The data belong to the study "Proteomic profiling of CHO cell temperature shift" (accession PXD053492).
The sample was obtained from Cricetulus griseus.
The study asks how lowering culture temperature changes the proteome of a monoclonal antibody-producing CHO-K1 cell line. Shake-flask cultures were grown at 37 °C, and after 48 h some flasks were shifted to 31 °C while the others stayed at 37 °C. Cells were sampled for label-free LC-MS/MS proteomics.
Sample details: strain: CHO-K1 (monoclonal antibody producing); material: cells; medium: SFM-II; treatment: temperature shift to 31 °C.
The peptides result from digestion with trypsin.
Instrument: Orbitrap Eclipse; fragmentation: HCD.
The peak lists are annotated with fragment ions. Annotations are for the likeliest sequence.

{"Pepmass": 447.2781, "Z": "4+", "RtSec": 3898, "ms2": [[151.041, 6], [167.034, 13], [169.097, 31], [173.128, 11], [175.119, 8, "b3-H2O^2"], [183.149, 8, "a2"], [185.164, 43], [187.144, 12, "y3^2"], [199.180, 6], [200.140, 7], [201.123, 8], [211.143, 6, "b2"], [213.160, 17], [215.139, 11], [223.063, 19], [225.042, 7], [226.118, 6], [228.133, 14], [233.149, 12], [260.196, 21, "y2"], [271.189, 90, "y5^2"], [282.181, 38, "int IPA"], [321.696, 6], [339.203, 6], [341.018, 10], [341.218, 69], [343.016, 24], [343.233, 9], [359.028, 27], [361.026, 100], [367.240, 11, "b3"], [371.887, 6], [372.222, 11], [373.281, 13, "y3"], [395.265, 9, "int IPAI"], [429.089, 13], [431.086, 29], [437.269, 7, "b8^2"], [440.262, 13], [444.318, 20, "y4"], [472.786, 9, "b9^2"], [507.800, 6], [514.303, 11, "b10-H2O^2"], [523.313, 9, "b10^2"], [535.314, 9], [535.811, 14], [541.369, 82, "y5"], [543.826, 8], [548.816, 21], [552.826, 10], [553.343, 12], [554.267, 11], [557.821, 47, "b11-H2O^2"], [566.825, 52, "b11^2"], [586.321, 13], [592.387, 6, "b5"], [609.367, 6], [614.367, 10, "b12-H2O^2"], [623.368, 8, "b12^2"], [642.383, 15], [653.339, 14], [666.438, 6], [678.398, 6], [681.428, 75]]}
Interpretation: PIRPKPPSATSIPAILK
P(correct): 0.99
Elemental formula: C83H144N22O21
Explained intensity: 39%
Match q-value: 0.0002
Measured neutral mass: 1785.083 Da
Peptide ends: one end was not made by the enzyme